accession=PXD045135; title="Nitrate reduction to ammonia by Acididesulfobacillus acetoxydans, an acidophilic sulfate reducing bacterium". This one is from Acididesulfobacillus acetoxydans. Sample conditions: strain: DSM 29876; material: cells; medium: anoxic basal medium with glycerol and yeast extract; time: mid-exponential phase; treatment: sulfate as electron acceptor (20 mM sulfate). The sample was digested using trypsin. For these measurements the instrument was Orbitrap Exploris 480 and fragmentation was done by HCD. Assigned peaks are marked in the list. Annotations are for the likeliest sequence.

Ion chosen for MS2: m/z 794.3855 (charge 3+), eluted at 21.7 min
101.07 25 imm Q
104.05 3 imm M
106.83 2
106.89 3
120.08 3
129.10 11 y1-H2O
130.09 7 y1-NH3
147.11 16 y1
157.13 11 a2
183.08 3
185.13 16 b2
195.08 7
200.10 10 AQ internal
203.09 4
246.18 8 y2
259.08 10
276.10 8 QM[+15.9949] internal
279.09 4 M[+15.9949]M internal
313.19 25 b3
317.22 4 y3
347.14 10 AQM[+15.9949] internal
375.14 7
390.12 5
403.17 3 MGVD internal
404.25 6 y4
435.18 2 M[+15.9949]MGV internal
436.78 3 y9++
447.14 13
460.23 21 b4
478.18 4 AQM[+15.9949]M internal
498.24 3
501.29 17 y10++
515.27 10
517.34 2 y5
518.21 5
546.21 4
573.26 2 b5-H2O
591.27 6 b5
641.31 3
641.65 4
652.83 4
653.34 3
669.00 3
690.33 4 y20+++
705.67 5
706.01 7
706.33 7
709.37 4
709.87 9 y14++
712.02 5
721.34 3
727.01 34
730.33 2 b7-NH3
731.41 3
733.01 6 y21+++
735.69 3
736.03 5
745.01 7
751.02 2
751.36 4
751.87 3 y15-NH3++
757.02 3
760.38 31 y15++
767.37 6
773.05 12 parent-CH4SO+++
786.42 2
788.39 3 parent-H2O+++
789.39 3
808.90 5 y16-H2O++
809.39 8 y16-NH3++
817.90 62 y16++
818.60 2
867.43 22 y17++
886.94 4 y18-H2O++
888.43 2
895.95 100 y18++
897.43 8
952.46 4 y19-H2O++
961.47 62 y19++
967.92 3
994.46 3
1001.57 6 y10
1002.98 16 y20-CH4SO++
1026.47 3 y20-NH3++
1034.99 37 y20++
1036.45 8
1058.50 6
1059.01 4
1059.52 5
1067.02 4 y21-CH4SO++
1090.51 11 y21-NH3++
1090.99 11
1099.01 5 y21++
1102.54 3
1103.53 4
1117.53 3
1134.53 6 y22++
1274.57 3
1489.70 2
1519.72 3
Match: IAQM[+15.9949]MGVDTNGMDERGAALSAVK 99%
Mods: oxidation on M4; Chemical formula: C96H165N29O35S3; Calculated mass: 2380.1185 Da; Precursor error: +6.8 ppm; Matched intensity: 71%; Bond coverage: 16 of 22; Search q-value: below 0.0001; Protein match: Alcohol dehydrogenase (DEACI_1273, A0A8S0X475); Protein positions: 312-334; Organism: Acididesulfobacillus acetoxydans; Measured neutral mass: 2380.135 Da; Order not fixed by the main ion series: N10-D13, R15-A18